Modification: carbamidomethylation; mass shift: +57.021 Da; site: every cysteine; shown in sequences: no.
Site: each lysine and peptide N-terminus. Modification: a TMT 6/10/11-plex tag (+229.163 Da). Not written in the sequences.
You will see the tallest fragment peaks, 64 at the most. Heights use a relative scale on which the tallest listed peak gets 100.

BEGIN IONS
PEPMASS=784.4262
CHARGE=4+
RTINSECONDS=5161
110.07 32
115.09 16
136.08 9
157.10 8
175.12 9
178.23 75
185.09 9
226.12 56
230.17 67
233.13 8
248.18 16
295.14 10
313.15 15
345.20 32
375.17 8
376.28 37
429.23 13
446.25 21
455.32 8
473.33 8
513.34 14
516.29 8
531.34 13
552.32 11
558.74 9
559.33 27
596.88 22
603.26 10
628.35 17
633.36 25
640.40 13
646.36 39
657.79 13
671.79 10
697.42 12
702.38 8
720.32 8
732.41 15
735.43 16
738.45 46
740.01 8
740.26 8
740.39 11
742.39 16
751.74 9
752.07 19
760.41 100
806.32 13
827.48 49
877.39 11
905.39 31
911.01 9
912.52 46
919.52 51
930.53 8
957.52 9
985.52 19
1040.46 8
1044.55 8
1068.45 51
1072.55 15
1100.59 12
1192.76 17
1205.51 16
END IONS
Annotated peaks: [(376.28, "y1"), (513.34, "y2"), (738.45, "y4"), (1192.76, "y6"), (596.88, "y6++"), (640.40, "y7++"), (697.42, "y8++"), (827.48, "y10++"), (919.52, "y12++"), (345.20, "b1"), (446.25, "b2"), (559.33, "b3"), (646.36, "b4"), (760.41, "b5"), (985.52, "b7"), (1072.55, "b8"), (911.01, "y12-NH3++"), (628.35, "b4-H2O"), (742.39, "b5-H2O"), (531.34, "a3"), (732.41, "a5"), (957.52, "a7"), (1044.55, "a8"), (157.10, "int SP-CO"), (185.09, "int SP"), (226.12, "int PQ"), (295.14, "int PQS-H2O"), (313.15, "int PQS"), (375.17, "int PYN"), (455.32, "int PK"), (110.07, "imm(H)"), (136.08, "imm(Y)"), (230.17, "cleaved tag")]
Candidates: {"DTLSNPQSPQPSPYNSPKPQHK": "high, 99%"}
Mods: only the fixed ones
Chemical formula: C130[13C]12H223N34[15N]3O42
Monoisotopic mass: 3133.6765 Da
Mass error: -0.3 ppm
Share of listed intensity explained: 61%
Backbone bonds with an ion: 15 of 21
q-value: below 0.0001
Order taken from the database: P6-Q7, P9-Q10, P11-S12, P13-Y14, P17-K18, P19-Q20

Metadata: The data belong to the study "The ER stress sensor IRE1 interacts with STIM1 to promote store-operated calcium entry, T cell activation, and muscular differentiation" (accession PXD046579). The biological material was derived from Mus musculus. The sample: strain: mouse embryonic fibroblasts; material: cells; medium: 25 mM glucose medium; extract: Fe-NTA phosphopeptide enrichment; mixed genotypes: IRE1 knockout and IRE1 knockout with IRE1-HA re-expression. The digest was prepared with trypsin. Acquired on Orbitrap Fusion Lumos with HCD.